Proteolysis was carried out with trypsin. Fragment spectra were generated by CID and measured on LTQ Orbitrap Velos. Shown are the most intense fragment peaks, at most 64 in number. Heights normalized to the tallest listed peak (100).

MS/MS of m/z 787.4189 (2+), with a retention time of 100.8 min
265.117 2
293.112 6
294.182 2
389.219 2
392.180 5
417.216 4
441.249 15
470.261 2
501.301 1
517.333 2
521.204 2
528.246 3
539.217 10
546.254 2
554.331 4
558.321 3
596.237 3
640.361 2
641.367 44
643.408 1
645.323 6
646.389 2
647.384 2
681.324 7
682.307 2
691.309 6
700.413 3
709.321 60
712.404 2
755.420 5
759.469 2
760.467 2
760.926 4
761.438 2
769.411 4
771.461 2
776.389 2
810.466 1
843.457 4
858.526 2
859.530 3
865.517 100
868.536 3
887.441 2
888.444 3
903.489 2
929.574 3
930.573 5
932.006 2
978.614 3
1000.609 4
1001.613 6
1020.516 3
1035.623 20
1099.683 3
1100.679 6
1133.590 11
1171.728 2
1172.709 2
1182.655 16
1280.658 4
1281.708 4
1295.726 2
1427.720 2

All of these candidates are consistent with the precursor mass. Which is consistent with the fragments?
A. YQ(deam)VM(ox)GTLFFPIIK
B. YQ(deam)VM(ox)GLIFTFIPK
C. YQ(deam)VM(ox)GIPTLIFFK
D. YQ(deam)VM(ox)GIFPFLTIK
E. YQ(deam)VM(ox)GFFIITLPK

It's C: YQ(deam)VM(ox)GIPTLIFFK. Series b and y, matched ions: 10 for A, 12 for B, 15 for C, 12 for D and 10 for E.

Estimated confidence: almost certain
Fragment assignments: 265.117 (a2); 293.112 (b2); 294.182 (y2); 392.180 (b3); 417.216 (int VM(ox)GI); 441.249 (y3); 521.204 (b4-H2O); 539.217 (b4); 554.331 (y4); 596.237 (b5); 641.367 (y11^2); 645.323 (b6-CH4SO); 681.324 (a6); 691.309 (b6-H2O); 709.321 (b6); 755.420 (precursor-CH4SO^2); 865.517 (y7); 1035.623 (y9); 1133.590 (b10); 1182.655 (y10); 1280.658 (b11); 1427.720 (b12)